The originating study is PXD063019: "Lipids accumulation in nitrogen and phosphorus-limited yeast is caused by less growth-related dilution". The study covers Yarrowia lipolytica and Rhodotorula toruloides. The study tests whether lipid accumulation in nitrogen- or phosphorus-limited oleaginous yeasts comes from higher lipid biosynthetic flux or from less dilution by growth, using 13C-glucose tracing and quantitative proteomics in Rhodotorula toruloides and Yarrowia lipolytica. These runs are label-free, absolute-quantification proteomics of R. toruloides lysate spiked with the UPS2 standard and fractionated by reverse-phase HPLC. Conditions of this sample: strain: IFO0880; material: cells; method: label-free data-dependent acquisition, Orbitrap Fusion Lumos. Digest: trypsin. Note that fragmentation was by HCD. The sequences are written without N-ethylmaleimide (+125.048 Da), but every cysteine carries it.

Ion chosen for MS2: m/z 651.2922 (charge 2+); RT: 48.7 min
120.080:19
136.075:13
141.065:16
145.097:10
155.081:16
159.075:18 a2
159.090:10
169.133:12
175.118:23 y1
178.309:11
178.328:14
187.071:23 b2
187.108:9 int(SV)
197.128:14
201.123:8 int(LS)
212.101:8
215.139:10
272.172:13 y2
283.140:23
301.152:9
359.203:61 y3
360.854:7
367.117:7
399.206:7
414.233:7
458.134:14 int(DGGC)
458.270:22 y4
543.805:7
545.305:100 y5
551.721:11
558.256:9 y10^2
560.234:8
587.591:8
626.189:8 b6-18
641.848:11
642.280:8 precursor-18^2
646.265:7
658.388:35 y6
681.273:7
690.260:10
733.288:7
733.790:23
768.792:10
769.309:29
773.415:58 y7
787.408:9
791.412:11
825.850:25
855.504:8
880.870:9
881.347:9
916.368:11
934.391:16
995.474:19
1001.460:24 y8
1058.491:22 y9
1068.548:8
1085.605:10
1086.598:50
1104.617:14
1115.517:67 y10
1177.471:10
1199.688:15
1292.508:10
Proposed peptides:
* ADGGCDLSVSPR | 99%
Modifications: only the fixed ones | Formula: C52H84N16O21S | Precursor error: -1.5 ppm | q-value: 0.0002 | Protein: FAD dependent oxidoreductase (FGENESH: predicted gene_4.166, A0A0K3C9U0) | Location: 180-191 | Protein's organism: Rhodotorula toruloides | Measured neutral mass: 1300.570 Da